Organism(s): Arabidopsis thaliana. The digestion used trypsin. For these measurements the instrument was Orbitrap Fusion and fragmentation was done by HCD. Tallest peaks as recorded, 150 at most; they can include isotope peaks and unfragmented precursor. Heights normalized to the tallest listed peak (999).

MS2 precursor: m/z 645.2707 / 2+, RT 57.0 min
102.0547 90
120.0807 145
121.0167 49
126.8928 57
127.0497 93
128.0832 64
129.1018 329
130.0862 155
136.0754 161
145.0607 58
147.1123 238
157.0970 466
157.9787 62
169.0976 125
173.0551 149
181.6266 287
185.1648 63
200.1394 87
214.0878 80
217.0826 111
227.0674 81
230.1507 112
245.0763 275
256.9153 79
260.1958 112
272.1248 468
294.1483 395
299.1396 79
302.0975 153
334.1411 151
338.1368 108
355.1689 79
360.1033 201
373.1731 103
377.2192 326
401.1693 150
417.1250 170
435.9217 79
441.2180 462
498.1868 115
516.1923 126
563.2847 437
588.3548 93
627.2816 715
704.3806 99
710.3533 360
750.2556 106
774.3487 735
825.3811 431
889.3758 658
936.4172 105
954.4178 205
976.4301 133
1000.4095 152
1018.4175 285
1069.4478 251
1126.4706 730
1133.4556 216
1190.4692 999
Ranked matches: {"VGDEDFGEFM[+15.9949]K": "secure, 99%"}
PTMs: oxidation on M10
Theoretical neutral mass: 1288.5282 Da
Bonds covered: 9 of 10
Stretches of unproven order: G7-E8
Interpreted peaks:
mz,ion
102.0547,E immonium
120.0807,F immonium
129.1018,a2
130.0862,y1-NH3
145.0607,internal GD-CO
147.1123,y1
157.0970,b2
173.0551,internal GD
217.0826,internal DE-CO
227.0674,internal DE-H2O
230.1507,y2-CH4SO
245.0763,internal DE
272.1248,b3
294.1483,y2
302.0975,internal GDE
334.1411,internal FGE
360.1033,internal DED
373.1731,a4
377.2192,y3-CH4SO
401.1693,b4
417.1250,internal GDED
441.2180,y3
498.1868,b5-H2O
516.1923,b5
563.2847,y5-CH4SO
627.2816,y5
710.3533,y6-CH4SO
774.3487,y6
825.3811,y7-CH4SO
889.3758,y7
954.4178,y8-CH4SO
1000.4095,y8-H2O
1018.4175,y8
1069.4478,y9-CH4SO
1126.4706,y10-CH4SO
1133.4556,y9
1190.4692,y10